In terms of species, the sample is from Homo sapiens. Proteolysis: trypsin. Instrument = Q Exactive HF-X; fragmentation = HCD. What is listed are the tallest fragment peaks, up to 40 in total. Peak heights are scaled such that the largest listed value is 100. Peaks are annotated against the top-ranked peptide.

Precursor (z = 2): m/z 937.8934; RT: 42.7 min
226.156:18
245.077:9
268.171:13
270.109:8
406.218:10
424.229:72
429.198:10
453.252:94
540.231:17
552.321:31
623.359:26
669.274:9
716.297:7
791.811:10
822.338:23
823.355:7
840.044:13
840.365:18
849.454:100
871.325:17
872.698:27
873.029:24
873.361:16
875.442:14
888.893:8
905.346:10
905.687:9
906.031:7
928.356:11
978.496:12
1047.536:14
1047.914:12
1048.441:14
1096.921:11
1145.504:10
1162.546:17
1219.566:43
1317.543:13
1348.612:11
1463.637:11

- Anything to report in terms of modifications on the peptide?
  Yes. Mods: phosphorylation on S8 and a heavy SILAC label on R17.

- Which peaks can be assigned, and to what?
  245.077 int. ED, 268.171 y2, 429.198 b4, 453.252 y4, 540.231 b5-H2O, 552.321 y5, 623.359 y6, 849.454 y8, 928.356 b9-H3PO4, 978.496 y9, 1145.504 y10, 1162.546 y11-H3PO4, 1219.566 y12-H3PO4, 1317.543 y12, 1348.612 y13-H3PO4, 1463.637 y14-H3PO4

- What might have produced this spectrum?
  LAEDEGDS(ph)EPEAVGQSR(+6)
Conf.: firm, 99%

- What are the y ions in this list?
  y2, y4, y5, y6, y8, y9, y10 and y12.

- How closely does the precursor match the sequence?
  The calculated value is m/z 937.8910, and the resulting error is +2.6 ppm.

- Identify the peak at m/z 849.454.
  Assignment for m/z 849.454: y8, i.e. the last 8 residues (PEAVGQSR), charge 1+.